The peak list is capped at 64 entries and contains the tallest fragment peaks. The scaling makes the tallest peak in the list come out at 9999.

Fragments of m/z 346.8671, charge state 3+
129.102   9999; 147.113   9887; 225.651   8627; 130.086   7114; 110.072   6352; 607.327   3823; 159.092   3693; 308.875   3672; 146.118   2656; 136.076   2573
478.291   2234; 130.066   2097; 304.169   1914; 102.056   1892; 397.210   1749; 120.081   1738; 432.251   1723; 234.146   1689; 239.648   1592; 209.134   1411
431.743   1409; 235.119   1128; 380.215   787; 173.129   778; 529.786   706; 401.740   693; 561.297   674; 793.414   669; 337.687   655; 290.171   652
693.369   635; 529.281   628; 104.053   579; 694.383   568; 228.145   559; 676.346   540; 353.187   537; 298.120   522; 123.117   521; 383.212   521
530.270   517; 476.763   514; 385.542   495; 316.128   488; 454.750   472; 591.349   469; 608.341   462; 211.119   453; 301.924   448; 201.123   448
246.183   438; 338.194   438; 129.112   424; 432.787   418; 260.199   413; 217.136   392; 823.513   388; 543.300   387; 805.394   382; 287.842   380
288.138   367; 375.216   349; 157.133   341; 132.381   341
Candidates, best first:
1. ARLHEWVK (99%)
PTMs: none; Elemental formula: C48H75N15O11; Calculated monoisotopic mass: 1037.5770 Da; Explained intensity: 55%; Protein match: Constitutive coactivator of PPAR-gamma-like protein 1 (FAM120A, Q6A0A9); Residues: 103-110; Observed mass: 1037.579 Da
Assigned peaks:
129.102 → y1-H2O
147.113 → y1
130.086 → y1-NH3
110.072 → immonium H
607.327 → b5
159.092 → immonium W
478.291 → b4
304.169 → b5++
102.056 → immonium E
397.210 → b6++
239.648 → b4++
561.297 → y4
793.414 → b6
228.145 → b2
298.120 → int(EW-H2O)
316.128 → int(EW)
211.119 → b2-NH3
246.183 → y2
129.112 → immonium R
543.300 → y4-H2O

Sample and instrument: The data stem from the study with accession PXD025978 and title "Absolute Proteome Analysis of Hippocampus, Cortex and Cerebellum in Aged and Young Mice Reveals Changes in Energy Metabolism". Origin (species): Mus musculus. Experimental condition: strain: C57BL/10J; extract: SDS lysate, MED FASP LysC and trypsin digest. Proteins were digested with trypsin. Mass spectrometer: Q Exactive HF. Fragmentation method: HCD.